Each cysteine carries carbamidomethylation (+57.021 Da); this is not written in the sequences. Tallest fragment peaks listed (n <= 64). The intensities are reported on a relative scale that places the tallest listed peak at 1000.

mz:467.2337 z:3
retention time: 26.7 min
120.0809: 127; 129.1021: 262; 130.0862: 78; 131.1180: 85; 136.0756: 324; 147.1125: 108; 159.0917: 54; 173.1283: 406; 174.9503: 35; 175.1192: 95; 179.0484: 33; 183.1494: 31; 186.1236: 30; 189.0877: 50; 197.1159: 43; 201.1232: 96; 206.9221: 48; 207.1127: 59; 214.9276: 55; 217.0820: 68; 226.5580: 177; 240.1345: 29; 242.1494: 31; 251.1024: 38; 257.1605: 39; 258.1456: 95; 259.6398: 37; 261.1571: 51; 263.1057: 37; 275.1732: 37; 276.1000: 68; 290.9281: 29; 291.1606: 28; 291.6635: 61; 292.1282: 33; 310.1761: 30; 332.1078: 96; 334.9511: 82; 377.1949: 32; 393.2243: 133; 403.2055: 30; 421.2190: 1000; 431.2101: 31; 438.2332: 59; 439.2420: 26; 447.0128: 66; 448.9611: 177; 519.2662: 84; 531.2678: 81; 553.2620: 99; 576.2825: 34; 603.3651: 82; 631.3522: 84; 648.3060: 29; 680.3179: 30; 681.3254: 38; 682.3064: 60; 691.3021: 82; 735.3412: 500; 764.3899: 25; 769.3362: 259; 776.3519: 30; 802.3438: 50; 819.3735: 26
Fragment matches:
| m/z | ion |
|---|---|
| 147.11 | y1 +K |
| 275.17 | y2 +Q |
| 438.23 | y3 +Y |
| 553.26 | y4 +D |
| 682.31 | y5 +E |
| 769.34 | y6 +S |
| 421.22 | b3 +RTY |
| 259.64 | b4^2 +P |
| 631.35 | b5 +L |
| 129.10 | y1-H2O |
| 130.09 | y1-NH3 |
| 257.16 | y2-H2O |
| 258.15 | y2-NH3 |
| 403.21 | b3-H2O |
| 393.22 | a3 |
| 603.37 | a5 |
| 332.11 | internal SED |
| 136.08 | imm Y |
First choice: RTYPLSEDYQK
Assignment confidence: 99%
Elemental formula: C62H94N16O21
Calculated monoisotopic mass: 1398.6779 Da
Explained intensity: 46%
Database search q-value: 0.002
Protein match: phosphoenolpyruvate carboxykinase (ATP) (CBS1_06525, A0AAE5XC84)
Residues: 423-433
Taxon: Fervidobacterium changbaicum
Precursor neutral mass: 1398.679 Da
Termini: one end was not made by the enzyme
Residues whose order the peaks leave open: R1-Y3

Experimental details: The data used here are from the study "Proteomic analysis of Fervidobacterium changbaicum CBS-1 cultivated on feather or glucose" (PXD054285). Sample source (organism): Fervidobacterium changbaicum. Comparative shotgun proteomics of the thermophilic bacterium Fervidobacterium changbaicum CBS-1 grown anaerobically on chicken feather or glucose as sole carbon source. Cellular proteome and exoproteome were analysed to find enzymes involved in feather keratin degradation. Conditions of this sample: strain: CBS-1; genome: CP026721. Peptides were produced with trypsin as the protease. Instrument = Orbitrap Exploris 480.